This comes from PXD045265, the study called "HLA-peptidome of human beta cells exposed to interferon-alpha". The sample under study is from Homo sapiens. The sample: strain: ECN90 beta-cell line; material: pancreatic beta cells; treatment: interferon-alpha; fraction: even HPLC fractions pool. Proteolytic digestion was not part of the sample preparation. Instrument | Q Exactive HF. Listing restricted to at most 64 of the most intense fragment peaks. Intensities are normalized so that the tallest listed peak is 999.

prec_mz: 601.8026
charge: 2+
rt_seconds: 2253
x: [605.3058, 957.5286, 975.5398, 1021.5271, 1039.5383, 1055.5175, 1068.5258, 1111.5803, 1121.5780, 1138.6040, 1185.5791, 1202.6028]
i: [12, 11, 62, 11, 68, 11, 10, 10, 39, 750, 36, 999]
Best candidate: RVYGELM[+15.9949]RY
Est. probability: 0.90
Other contenders: nothing close
Elemental formula: C53H83N15O15S | Mass error: -0.6 ppm | Matched intensity: 51% | Backbone bonds with an ion: 2 of 8 | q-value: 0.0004 | Protein: Formin-binding protein 1-like (FNBP1L, Q5T0N5) | Residues: 96-104 | Protein's organism: Homo sapiens | Order not fixed by the main ion series: R1-E5, L6-R8
Fragment ions:
mz,ion
605.31,b5
957.53,b8-CH4SO
1021.53,b8
1202.60,precursor